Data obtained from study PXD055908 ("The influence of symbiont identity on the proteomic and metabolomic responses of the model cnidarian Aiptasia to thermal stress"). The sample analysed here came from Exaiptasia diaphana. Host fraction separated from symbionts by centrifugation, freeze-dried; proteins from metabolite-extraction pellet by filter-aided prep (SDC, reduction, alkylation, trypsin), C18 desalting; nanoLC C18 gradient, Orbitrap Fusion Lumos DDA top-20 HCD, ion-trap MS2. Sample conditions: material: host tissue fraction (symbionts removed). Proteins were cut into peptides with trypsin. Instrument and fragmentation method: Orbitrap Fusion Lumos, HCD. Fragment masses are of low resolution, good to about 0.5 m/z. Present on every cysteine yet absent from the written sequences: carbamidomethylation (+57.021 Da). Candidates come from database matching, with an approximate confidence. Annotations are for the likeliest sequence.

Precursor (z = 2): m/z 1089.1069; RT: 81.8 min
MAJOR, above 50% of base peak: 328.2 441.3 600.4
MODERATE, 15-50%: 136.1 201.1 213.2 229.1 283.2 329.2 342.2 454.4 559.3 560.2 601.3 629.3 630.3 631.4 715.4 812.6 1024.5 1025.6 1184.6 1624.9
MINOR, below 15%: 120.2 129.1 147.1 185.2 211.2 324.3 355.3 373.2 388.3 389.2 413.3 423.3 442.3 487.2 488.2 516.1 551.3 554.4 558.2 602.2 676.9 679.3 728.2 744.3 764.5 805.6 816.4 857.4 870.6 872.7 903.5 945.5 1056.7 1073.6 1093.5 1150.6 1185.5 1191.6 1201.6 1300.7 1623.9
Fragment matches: y1-H2O 129.1 | y1 147.1 | a2 201.1 | b2-H2O 211.2 | b2 229.1 | b3 328.2 | y3 388.3 | a4 413.3 | b4-H2O 423.3 | b4 441.3 | b4 13C 442.3 | b5 554.4 | y5 600.4 | y5 13C 601.3 | y6 715.4 | b7 764.5 | y14^2 812.6 | y7 816.4 | y8 945.5 | y9 1073.6 | y10 1201.6 | y11 1300.7 | y14 1623.9
Top candidate: DLVLLPLLVQQETDPDIQK 0.99
Modified residues: none
Theoretical neutral mass: 2176.1991 Da
Matched intensity: 45%
Bonds covered: 14 of 18
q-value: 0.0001
Source protein: Mediator of RNA polymerase II transcription subunit 8 (MED8, A0A913YJJ9)
Protein positions: 72-90
Measured neutral mass: 2176.199 Da